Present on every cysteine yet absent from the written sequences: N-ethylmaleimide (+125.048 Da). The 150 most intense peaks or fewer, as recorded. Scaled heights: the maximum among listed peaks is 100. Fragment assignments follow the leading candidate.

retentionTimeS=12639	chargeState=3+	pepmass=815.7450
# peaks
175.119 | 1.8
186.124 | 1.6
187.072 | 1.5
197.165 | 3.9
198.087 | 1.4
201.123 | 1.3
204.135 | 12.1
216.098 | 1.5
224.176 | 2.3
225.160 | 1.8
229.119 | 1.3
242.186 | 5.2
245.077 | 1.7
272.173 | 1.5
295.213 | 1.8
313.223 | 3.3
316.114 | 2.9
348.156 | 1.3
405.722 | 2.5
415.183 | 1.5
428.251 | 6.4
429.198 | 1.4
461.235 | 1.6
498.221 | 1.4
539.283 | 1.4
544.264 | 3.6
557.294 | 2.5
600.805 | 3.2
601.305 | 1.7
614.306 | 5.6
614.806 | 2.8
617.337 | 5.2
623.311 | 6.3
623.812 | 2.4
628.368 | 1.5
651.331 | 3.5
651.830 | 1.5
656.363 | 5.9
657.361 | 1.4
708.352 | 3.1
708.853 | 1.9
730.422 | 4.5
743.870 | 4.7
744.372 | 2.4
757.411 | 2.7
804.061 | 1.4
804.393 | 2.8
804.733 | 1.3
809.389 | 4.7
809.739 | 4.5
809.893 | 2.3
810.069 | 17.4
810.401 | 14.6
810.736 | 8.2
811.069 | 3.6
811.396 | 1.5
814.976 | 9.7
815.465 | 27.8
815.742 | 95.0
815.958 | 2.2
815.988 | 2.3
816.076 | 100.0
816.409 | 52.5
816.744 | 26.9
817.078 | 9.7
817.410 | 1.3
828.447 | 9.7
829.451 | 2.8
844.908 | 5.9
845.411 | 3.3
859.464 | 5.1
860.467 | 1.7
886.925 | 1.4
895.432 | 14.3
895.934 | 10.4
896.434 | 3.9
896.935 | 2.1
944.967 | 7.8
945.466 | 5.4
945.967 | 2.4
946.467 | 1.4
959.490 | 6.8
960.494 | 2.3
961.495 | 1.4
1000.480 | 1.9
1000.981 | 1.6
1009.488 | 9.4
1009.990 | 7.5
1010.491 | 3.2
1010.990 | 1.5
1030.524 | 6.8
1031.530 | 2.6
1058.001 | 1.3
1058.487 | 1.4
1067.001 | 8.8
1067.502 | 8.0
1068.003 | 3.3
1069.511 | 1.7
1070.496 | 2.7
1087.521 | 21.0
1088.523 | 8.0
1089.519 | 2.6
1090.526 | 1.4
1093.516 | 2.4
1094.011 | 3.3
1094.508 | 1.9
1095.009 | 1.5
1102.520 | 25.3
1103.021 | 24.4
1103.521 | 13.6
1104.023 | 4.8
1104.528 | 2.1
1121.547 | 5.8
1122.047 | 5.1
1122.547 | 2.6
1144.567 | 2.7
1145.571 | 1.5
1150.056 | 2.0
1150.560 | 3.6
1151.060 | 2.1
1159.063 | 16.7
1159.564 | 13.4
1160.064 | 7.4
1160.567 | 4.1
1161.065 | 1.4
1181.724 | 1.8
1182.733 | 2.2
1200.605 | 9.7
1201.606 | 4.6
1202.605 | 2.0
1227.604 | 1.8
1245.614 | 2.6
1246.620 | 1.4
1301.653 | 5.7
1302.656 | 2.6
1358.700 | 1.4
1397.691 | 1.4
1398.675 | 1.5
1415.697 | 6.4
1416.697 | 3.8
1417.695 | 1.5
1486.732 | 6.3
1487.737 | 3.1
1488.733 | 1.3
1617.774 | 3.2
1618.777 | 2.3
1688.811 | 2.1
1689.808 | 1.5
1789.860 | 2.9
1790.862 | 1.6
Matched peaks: 816.076 precursor³⁺ iso1, 815.742 precursor³⁺, 816.409 precursor³⁺ iso2, 816.744 precursor³⁺ iso3, 1102.520 y19²⁺, 1103.021 y19²⁺ iso1, 1087.521 y8, 810.069 precursor-NH3³⁺, 1159.063 y20²⁺, 810.401 precursor-NH3³⁺ iso1, 895.432 y15²⁺, 1103.521 y19²⁺ iso2, 1159.564 y20²⁺ iso1, 204.135 y2, 895.934 y15²⁺ iso1, 828.447 b8, 1200.605 y9, 1009.488 y17²⁺, 1067.001 y18²⁺, 810.736 precursor-NH3³⁺ iso2, 1067.502 y18²⁺ iso1, 1088.523 y8 iso1, 944.967 y16²⁺, 1009.990 y17²⁺ iso1, 1160.064 y20²⁺ iso2, 959.490 b9, 1030.524 b10, 1415.697 y11, 428.251 b4, 1486.732 y12, 623.311 b12²⁺, 844.908 y14²⁺, 656.363 b6, 1121.547 b19²⁺, 1301.653 y10, 614.306 b12-H2O²⁺, 945.466 y16²⁺ iso1, 617.337 y5, 242.186 b2, 1122.047 b19²⁺ iso1, 859.464 y7, 1104.023 y19²⁺ iso3, 809.389 y13²⁺, 743.870 y12²⁺, 1201.606 y9 iso1, 809.739 precursor-H2O³⁺, 730.422 y6, 1160.567 y20²⁺ iso3, 896.434 y15²⁺ iso2, 1416.697 y11 iso1, 544.264 y8²⁺, 1150.560 y20-NH3²⁺, 811.069 precursor-NH3³⁺ iso3, 651.331 y10²⁺, 1094.011 y19-H2O²⁺ iso1, 845.411 y14²⁺ iso1, 313.223 b3, 1068.003 y18²⁺ iso2, 1010.491 y17²⁺ iso2, 600.805 y9²⁺, 1617.774 y13, 1487.737 y12 iso1, 708.352 y11²⁺, 316.114 internal-ADE, 1789.860 y15, 829.451 b8 iso1, 614.806 b12-H2O²⁺ iso1, 1070.496 y8-NH3, 1144.567 b11, 757.411 b7, 1122.547 b19²⁺ iso2, 1302.656 y10 iso1, 1245.614 b12, 1031.530 b10 iso1, 1089.519 y8 iso2, 557.294 b5, 405.722 b8-H2O²⁺, 744.372 y12²⁺ iso1, 1093.516 y19-H2O²⁺, 945.967 y16²⁺ iso2, 623.812 b12²⁺ iso1, 809.893 y13²⁺ iso1, 960.494 b9 iso1, 224.176 b2-H2O, 1618.777 y13 iso1, 1151.060 y20-NH3²⁺ iso1, 1688.811 y14, 896.935 y15²⁺ iso3, 1150.056 b20²⁺, 1202.605 y9 iso2, 708.853 y11²⁺ iso1, 1000.480 y17-H2O²⁺, 1094.508 y19-H2O²⁺ iso2, 1227.604 b12-H2O, 295.213 b3-H2O, 225.160 b2-NH3, 1069.511 y8-H2O, 860.467 y7 iso1, 601.305 y9²⁺ iso1, 245.077 internal-DE, 1790.862 y15 iso1, 461.235 y4, 186.124 y2-H2O, 1000.981 y17-H2O²⁺ iso1, 1145.571 b11 iso1, 651.830 y10²⁺ iso1, 628.368 a6, 216.098 internal-NT, 1010.990 y17²⁺ iso3, 415.183 internal-ADEV, 187.072 internal-AD, 1417.695 y11 iso2, 1095.009 y19-H2O²⁺ iso3, 1689.808 y14 iso1, 1398.675 y11-NH3, 539.283 b5-H2O, 1246.620 b12 iso1, 946.467 y16²⁺ iso3, 429.198 internal-LADE, 886.925 y15-NH3²⁺, 198.087 internal-NT-H2O, 1090.526 y8 iso3, 961.495 b9 iso2, 657.361 b6 iso1, 1397.691 y11-H2O, 1058.487 y18-NH3²⁺, 1358.700 b13, 1058.001 y18-H2O²⁺, 201.123 internal-VT, 1488.733 y12 iso2, 229.119 internal-EV
Peptide: KLADEVTAMANTLCELRQEGK (99%)
Modifications: only the fixed ones | Elemental formula: C102H173N29O36S2 | Precursor error: +3.8 ppm | Explained intensity: 92% | Backbone bonds with an ion: 19 of 20 | Organism: Drosophila melanogaster

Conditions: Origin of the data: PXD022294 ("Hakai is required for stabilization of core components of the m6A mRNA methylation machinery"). The material is from Drosophila melanogaster. Conditions of this sample: strain: S2R+; material: cells; genotype: control knockdown (lacZ dsRNA). Digestion was done with trypsin. Instrument = Q Exactive Plus; fragmentation = HCD.